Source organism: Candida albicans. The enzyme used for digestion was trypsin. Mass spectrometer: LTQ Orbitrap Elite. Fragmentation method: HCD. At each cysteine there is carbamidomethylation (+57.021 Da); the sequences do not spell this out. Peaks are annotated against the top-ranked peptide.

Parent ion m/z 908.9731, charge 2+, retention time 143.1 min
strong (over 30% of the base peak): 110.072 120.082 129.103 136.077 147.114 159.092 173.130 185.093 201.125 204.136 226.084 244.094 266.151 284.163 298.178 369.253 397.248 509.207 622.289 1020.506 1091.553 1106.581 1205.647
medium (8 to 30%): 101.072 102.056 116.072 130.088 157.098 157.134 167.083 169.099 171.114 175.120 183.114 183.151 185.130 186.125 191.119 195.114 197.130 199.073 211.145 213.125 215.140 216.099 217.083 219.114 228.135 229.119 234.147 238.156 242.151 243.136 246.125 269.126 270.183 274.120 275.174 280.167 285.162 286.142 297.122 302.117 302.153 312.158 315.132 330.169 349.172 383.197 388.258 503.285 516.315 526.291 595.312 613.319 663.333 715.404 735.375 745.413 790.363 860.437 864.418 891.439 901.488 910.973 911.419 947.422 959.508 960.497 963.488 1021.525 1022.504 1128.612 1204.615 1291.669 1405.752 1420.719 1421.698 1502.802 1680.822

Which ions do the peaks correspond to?
147.11 -> y1 +K | 204.14 -> y2 +G | 388.26 -> y4 +AI | 503.29 -> y5 +D | 745.41 -> y7 +EI | 860.44 -> y8 +D | 959.51 -> y9 +V | 1106.58 -> y10 +F | 1205.65 -> y11 +V | 1405.75 -> y13 +SI | 1502.80 -> y14 +P | 244.09 -> b2 +EN | 315.13 -> b3 +A | 129.10 -> y1-18 | 130.09 -> y1-17 | 186.13 -> y2-18 | 226.08 -> b2-18 | 297.12 -> b3-18 | 102.06 -> a1 | 216.10 -> a2 | 242.15 -> AIG internal | 280.17 -> PSI-18 internal | 298.18 -> PSI internal | 397.25 -> PSIV internal | 120.08 -> imm(F)

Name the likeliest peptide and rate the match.
ENAPSIVFVDEIDAIGK - confident

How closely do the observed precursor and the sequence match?
Since the calculated m/z is 908.9700, the error works out to +3.4 ppm.

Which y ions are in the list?
y1, y2, y4, y5, y7, y8, y9, y10, y11, y13 and y14.